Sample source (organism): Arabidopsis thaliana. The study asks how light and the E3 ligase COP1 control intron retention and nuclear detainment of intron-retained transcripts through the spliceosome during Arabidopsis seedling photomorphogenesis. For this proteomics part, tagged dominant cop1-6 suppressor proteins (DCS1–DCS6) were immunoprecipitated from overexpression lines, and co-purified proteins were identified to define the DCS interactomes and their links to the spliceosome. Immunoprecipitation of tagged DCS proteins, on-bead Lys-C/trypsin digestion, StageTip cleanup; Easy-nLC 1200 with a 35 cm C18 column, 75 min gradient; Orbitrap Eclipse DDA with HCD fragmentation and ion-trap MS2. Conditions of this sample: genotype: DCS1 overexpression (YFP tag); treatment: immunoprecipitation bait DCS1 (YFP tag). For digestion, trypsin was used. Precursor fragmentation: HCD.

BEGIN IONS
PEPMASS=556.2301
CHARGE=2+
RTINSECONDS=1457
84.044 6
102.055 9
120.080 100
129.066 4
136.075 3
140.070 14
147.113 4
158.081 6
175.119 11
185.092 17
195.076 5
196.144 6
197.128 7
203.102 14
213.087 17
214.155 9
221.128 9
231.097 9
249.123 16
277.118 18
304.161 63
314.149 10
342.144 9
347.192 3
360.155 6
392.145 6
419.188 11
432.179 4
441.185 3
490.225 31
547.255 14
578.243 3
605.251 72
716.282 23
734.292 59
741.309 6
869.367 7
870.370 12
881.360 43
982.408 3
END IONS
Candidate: ETFEDADER (near certain, 99%)
Modified residues: none; Monoisotopic mass: 1110.4465 Da; Precursor error: -0.8 ppm; Intensity explained: 79%
Peak identities: immonium E-H2O 84.044, a1 102.055, immonium F 120.080, y1 175.119, a2 203.102, b2-H2O 213.087, internal-TF-CO 221.128, b2 231.097, internal-TF 249.123, internal-FE 277.118, y2 304.161, b3-H2O 360.155, internal-FED 392.145, y3 419.188, y7-H2O²⁺ 432.179, y7²⁺ 441.185, y4 490.225, y5 605.251, y6-H2O 716.282, y6 734.292, y7 881.360, y8 982.408